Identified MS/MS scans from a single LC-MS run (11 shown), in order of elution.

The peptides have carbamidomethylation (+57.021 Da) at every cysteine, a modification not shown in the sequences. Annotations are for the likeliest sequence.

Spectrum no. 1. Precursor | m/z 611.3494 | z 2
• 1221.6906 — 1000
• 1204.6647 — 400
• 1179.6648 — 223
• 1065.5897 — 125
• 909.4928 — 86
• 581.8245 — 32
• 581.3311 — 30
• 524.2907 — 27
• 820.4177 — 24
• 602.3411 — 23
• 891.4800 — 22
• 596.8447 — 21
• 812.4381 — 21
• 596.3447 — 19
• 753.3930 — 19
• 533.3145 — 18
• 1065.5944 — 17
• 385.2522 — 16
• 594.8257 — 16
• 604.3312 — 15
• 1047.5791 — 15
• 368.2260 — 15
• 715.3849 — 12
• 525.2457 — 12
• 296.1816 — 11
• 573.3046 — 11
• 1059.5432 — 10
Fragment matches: 296.1816 b2-NH3 | 368.2260 y3-NH3 | 385.2522 y3 | 524.2907 b9^2 | 602.3411 parent-H2O^2 | 715.3849 y6 | 812.4381 y7 | 820.4177 b7-NH3 | 891.4800 y8-H2O | 909.4928 y8 | 1047.5791 b9 | 1065.5944 y9 | 1221.6906 parent
Assignment: RRPPGWSPLR 0.90

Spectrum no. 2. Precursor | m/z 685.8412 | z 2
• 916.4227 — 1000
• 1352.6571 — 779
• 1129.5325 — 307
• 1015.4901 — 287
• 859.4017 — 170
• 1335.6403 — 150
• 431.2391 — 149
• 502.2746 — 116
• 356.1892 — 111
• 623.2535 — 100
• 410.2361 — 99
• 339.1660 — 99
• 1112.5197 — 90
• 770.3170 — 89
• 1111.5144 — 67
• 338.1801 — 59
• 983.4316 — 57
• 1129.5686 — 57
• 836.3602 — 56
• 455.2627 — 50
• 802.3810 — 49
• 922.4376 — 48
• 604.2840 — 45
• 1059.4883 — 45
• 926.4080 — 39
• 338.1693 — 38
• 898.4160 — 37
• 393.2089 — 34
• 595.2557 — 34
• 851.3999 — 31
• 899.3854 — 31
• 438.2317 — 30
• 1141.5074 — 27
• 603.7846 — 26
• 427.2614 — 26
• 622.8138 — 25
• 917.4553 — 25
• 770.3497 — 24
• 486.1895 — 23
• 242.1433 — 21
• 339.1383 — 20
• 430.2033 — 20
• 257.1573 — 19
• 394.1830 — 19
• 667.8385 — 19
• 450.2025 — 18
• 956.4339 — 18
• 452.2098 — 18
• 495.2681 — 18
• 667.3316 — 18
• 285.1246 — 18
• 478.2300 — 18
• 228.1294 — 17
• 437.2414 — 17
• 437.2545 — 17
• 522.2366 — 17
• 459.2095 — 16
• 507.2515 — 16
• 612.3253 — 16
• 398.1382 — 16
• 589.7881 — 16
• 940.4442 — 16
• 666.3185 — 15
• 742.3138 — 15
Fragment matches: 338.1801 b3-H2O | 339.1660 b3-NH3 | 356.1892 b3 | 394.1830 internal GQAH | 427.2614 a4 | 430.2033 y8^2 | 431.2391 y3 | 438.2317 b4-NH3 | 450.2025 y9-NH3^2 | 455.2627 b4 | 502.2746 y4 | 603.7846 b12-H2O^2 | 666.3185 b7-H2O | 802.3810 y7 | 851.3999 b9-H2O | 859.4017 y8 | 898.4160 y9-H2O | 916.4227 y9 | 922.4376 b10-H2O | 940.4442 b10 | 1015.4901 y10 | 1059.4883 b11-H2O | 1111.5144 y11-H2O | 1112.5197 y11-H2O iso1 | 1129.5325 y11
Assignment: QINVGGDGQAHFK 0.99

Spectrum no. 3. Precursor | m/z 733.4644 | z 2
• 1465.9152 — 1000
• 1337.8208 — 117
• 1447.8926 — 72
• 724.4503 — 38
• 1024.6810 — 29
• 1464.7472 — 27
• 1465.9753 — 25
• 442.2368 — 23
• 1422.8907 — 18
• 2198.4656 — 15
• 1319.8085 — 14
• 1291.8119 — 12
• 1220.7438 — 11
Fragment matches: 442.2368 b4 | 724.4503 parent-H2O^2 | 1024.6810 y9 | 1220.7438 b11 | 1319.8085 b12 | 1465.9152 parent
Assignment: GRIDVVTRPLIVK 0.90

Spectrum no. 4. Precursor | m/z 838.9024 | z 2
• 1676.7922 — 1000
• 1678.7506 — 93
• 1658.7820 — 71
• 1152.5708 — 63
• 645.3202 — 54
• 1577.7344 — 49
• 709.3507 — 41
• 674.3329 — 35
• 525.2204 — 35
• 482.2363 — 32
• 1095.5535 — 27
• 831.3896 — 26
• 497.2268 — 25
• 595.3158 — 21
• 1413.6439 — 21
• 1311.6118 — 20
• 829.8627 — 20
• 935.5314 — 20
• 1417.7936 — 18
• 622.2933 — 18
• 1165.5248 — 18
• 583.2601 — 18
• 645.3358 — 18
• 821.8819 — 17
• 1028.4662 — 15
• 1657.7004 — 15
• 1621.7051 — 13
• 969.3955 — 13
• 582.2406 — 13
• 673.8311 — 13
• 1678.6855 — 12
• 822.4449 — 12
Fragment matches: 482.2363 y4 | 497.2268 a5 | 525.2204 b5 | 582.2406 b6 | 595.3158 y5 | 645.3202 y11^2 | 673.8311 y12^2 | 709.3507 y13^2 | 822.4449 y7 | 935.5314 y8 | 969.3955 b9 | 1095.5535 y9 | 1152.5708 y10 | 1577.7344 y14 | 1676.7922 parent
Assignment: VCAGHGCINLIGSYR 0.99

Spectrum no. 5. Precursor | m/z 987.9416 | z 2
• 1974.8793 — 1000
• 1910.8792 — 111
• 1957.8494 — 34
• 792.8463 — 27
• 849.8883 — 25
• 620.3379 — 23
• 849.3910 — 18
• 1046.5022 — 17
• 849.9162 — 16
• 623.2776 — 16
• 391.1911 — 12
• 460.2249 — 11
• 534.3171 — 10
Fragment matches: 391.1911 b3 | 620.3379 y5 | 623.2776 b5-H2O | 792.8463 y13^2 | 849.3910 y14^2 | 849.8883 y14^2 iso1 | 1046.5022 y9 | 1974.8793 parent
Assignment: NYLSYCQAM(+15.99)AHSCLIK 0.90

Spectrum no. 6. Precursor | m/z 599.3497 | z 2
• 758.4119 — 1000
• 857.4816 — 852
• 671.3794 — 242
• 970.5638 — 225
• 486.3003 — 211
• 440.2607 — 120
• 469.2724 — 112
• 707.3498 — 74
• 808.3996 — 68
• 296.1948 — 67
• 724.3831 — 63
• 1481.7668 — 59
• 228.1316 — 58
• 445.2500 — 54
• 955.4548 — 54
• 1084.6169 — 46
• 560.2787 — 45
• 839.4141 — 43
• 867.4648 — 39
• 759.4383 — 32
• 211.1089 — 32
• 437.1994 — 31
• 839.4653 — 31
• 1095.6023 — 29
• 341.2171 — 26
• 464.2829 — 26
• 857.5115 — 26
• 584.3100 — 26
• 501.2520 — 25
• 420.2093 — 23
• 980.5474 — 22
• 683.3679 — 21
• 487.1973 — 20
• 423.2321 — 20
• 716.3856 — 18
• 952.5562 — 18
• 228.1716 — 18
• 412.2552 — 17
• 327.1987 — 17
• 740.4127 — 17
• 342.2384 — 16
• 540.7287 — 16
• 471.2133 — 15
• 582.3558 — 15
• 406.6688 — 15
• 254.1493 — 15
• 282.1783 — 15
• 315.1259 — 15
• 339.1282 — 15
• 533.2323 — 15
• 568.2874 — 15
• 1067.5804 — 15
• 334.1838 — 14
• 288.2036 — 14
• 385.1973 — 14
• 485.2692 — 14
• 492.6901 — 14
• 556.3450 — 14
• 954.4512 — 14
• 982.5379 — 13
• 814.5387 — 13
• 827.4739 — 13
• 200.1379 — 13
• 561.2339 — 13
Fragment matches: 200.1379 a2 | 211.1089 b2-NH3 | 228.1316 b2 | 288.2036 y2 | 327.1987 internal NIV | 341.2171 b3 | 469.2724 y4-NH3 | 486.3003 y4 | 671.3794 y6 | 758.4119 y7 | 839.4653 y8-H2O | 857.4816 y8 | 952.5562 y9-H2O | 970.5638 y9 | 1067.5804 y10-NH3 | 1084.6169 y10
Assignment: LNIVSANPTLR 0.99

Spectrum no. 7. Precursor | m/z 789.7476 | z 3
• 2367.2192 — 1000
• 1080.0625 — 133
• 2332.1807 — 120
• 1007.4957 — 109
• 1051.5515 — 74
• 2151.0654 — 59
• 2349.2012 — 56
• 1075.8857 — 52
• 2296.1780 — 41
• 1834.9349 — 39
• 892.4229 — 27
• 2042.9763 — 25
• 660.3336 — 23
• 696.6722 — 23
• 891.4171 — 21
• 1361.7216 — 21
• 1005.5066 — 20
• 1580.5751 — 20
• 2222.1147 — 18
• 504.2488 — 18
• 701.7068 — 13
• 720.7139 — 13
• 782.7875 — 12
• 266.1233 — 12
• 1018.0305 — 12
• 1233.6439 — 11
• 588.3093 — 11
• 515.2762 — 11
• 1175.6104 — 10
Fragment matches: 266.1233 b3 | 504.2488 y9^2 | 588.3093 b13^2 | 892.4229 b10 | 1005.5066 b11 | 1007.4957 y9 | 1018.0305 b21^2 | 1051.5515 y21^2 | 1080.0625 y22^2 | 1175.6104 b13 | 1834.9349 b19 | 2296.1780 y23 | 2367.2192 parent
Assignment: AHGPGLQSSGLAVGKPTEFTVDAK 0.90

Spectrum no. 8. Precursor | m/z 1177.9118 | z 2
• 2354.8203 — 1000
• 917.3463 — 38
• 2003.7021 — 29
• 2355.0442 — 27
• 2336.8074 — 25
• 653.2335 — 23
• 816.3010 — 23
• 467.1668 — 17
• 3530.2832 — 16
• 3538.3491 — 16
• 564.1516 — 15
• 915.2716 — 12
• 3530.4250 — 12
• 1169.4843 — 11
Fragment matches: 467.1668 y3 | 653.2335 y5 | 816.3010 y6 | 915.2716 b7 | 917.3463 y7 | 2003.7021 y15 | 2354.8203 parent
Assignment: GYMCQCDYSCLTYGECCK 0.90

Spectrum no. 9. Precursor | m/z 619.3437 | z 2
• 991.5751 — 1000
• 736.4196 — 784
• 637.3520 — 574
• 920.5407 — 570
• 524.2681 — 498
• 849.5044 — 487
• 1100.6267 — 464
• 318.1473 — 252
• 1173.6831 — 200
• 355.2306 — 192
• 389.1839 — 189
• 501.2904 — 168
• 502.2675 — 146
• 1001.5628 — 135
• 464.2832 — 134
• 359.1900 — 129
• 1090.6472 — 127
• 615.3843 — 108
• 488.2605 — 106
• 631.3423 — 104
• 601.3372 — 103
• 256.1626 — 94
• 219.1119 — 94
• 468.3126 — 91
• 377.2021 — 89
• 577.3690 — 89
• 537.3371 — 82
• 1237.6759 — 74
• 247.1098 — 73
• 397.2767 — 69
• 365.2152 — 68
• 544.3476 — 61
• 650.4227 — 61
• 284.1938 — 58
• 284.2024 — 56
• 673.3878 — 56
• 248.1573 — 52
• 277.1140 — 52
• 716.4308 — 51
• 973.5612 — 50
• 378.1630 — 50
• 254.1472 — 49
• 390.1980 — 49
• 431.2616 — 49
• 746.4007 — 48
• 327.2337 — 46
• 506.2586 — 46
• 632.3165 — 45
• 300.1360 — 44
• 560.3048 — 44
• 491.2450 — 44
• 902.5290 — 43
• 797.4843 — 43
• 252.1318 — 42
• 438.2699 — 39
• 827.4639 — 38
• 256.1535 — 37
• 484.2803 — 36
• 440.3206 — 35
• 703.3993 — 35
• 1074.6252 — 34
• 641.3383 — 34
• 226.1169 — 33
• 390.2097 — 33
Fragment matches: 219.1119 a2 | 247.1098 b2 | 248.1573 y2 | 254.1472 b3-CH4SO | 256.1626 internal AAI | 284.1938 internal AIV | 300.1360 b3-H2O | 318.1473 b3 | 355.2306 internal VAAI | 359.1900 y3-H2O | 377.2021 y3 | 378.1630 internal FET | 389.1839 b4 | 390.1980 internal LFE | 397.2767 internal AIVL | 438.2699 b5-CH4SO | 491.2450 internal LFET | 502.2675 b5 | 506.2586 y4-H2O | 524.2681 y4 | 537.3371 b6-CH4SO | 601.3372 b6 | 637.3520 y5 | 650.4227 b7-CH4SO | 736.4196 y6 | 797.4843 b8-CH4SO | 849.5044 y7 | 902.5290 y8-H2O | 920.5407 y8 | 973.5612 y9-H2O | 991.5751 y9 | 1090.6472 y10 | 1237.6759 parent
Assignment: M(+15.99)VAAIVLFETK 0.99

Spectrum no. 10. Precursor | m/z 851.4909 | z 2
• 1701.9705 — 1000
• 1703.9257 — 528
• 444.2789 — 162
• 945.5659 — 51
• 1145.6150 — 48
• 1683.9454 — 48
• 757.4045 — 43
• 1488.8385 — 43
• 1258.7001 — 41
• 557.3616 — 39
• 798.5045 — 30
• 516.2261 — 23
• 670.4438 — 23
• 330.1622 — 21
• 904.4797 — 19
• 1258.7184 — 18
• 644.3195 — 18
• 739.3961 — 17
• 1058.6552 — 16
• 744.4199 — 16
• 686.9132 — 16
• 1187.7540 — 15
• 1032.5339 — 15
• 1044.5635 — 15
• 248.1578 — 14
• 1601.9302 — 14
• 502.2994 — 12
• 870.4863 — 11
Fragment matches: 248.1578 y2 | 330.1622 b3 | 444.2789 y4 | 502.2994 internal IFQL | 516.2261 b5 | 557.3616 y5 | 644.3195 b6 | 670.4438 y6 | 686.9132 y12^2 | 739.3961 b7-H2O | 744.4199 y13^2 | 757.4045 b7 | 798.5045 y7 | 904.4797 b8 | 945.5659 y8 | 1032.5339 b9 | 1058.6552 y9 | 1145.6150 b10 | 1258.7001 b11 | 1701.9705 parent
Assignment: TLDADKIFQLLPVTK 0.99

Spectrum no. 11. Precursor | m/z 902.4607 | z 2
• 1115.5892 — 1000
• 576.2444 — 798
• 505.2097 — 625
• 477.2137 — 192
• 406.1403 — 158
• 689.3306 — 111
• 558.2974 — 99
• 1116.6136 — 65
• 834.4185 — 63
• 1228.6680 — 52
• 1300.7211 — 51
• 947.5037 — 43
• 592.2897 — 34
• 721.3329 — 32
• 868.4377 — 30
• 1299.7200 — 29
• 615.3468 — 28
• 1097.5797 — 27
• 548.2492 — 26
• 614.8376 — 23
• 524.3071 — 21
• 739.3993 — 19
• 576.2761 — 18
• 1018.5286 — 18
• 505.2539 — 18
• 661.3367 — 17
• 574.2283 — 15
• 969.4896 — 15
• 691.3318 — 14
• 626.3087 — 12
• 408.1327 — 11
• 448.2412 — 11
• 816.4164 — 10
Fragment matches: 406.1403 b3 | 448.2412 y4 | 477.2137 a4 | 505.2097 b4 | 505.2539 y5 | 524.3071 internal PAILE | 548.2492 a5 | 558.2974 y11^2 | 576.2444 b5 | 592.2897 y6 | 614.8376 y12^2 | 661.3367 a6 | 689.3306 b6 | 721.3329 y7 | 816.4164 y8-H2O | 834.4185 y8 | 947.5037 y9 | 1018.5286 y10 | 1097.5797 y11-H2O | 1115.5892 y11 | 1228.6680 y12 | 1299.7200 y13
Assignment: (-17.03)-QYMVAIPAILESGAETK 0.99

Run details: Cleavage enzyme: trypsin. What were the spectra measured on? timsTOF Pro.